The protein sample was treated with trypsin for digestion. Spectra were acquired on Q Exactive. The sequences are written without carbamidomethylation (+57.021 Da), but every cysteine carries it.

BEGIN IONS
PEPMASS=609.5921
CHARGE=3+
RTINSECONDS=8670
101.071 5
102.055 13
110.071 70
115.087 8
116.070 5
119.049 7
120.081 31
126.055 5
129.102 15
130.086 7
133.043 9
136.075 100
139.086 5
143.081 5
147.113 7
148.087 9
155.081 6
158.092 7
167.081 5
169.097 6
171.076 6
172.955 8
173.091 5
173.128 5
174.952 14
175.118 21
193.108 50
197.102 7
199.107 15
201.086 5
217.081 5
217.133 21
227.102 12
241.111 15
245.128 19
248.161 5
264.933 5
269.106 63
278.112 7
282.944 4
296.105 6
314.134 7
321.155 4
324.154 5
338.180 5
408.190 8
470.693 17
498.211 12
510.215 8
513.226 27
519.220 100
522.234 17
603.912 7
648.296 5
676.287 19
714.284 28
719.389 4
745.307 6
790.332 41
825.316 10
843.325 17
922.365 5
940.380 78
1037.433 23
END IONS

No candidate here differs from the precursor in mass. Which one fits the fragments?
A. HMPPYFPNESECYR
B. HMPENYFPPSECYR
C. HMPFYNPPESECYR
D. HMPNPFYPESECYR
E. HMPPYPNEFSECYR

HMPFYNPPESECYR, option C. Ion types: b and y; matched: 8 for A, 7 for B, 14 for C, 10 for D and 7 for E.

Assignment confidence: almost certain
Peak labels: 102.06: imm(E), 110.07: imm(H), 120.08: imm(F), 133.04: imm(C(cam)), 136.08: imm(Y), 158.09: y(1)-NH3, 175.12: y(1), 199.11: int(PE-CO), 217.08: int(ES), 217.13: int(PF-CO), 227.10: int(PE), 241.11: a(2), 245.13: int(PF), 269.11: b(2), 278.11: int(YN), 314.13: y(4)^2+, 321.16: y(2)-NH3, 324.15: int(PPE), 338.18: y(2), 408.19: int(PFY), 470.69: y(7)^2+, 498.21: y(3), 510.22: y(8)-H2O^2+, 513.23: b(4), 519.22: y(8)^2+, 522.23: int(PFYN), 603.91: precursor-NH3^3+, 648.30: a(5), 676.29: b(5), 714.28: y(5), 790.33: b(6), 825.32: y(6)-H2O, 843.33: y(6), 922.37: y(7)-H2O, 940.38: y(7), 1037.43: y(8)